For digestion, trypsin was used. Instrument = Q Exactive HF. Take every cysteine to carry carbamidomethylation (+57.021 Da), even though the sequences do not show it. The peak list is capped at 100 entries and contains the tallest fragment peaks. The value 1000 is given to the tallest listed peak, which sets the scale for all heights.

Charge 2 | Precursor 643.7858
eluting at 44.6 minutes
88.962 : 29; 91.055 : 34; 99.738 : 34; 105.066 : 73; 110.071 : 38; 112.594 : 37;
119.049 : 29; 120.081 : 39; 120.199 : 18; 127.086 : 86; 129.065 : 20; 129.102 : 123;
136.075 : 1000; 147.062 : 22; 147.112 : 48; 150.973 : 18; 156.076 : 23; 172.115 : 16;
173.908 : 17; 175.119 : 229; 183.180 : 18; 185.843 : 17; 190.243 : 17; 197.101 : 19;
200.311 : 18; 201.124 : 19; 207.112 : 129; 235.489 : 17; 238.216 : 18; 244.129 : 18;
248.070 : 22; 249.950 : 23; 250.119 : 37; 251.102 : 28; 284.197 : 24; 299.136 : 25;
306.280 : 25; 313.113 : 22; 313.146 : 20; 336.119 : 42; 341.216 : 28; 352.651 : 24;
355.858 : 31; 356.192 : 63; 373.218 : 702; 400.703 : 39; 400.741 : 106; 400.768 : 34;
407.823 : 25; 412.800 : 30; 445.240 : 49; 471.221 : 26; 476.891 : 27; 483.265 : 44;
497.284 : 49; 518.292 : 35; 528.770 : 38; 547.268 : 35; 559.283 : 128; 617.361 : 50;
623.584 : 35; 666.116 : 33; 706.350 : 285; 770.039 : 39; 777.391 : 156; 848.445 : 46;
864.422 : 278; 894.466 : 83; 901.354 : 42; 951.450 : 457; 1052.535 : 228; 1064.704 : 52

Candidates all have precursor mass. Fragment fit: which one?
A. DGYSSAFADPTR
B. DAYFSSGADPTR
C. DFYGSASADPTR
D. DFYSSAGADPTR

The peptide is DGYSSAFADPTR (A). Matching the b and y ions to the spectrum gives 8 for A, 3 for B, 3 for C and 3 for D.

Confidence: 99%
Fragment annotation:
136.075 → immonium Y
373.218 → y3
951.450 → y9
706.350 → y6
864.422 → y8
175.119 → y1
777.391 → y7
559.283 → y5
356.192 → y3-NH3
336.119 → b3
120.081 → immonium F
251.102 → internal-YS
471.221 → y4-NH3